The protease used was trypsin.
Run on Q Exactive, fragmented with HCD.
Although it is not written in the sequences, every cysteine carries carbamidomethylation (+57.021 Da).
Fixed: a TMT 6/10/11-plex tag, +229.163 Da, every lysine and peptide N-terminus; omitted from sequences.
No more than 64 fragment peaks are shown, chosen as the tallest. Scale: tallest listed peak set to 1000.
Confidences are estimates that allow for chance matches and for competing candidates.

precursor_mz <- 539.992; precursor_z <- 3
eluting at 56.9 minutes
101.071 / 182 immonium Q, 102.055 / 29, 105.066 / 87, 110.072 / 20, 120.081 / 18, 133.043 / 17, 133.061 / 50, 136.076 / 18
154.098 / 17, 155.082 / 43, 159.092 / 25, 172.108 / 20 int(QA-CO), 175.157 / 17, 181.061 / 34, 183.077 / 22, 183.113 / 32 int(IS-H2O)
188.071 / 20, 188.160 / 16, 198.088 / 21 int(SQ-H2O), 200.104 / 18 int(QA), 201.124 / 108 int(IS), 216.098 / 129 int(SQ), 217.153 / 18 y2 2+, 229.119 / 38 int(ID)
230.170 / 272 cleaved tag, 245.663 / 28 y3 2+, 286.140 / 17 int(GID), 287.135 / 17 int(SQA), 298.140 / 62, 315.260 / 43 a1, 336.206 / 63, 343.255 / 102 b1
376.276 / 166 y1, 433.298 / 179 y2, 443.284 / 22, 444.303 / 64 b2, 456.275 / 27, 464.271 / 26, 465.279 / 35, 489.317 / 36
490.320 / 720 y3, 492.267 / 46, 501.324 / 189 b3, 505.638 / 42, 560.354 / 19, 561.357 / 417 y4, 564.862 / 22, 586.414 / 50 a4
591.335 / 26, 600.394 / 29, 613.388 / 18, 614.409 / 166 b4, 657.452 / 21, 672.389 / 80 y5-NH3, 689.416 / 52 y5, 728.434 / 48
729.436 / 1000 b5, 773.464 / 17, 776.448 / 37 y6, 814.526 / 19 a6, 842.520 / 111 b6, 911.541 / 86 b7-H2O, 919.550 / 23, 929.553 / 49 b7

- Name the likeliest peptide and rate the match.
  LTGIDISQAGGK (confidence 0.99)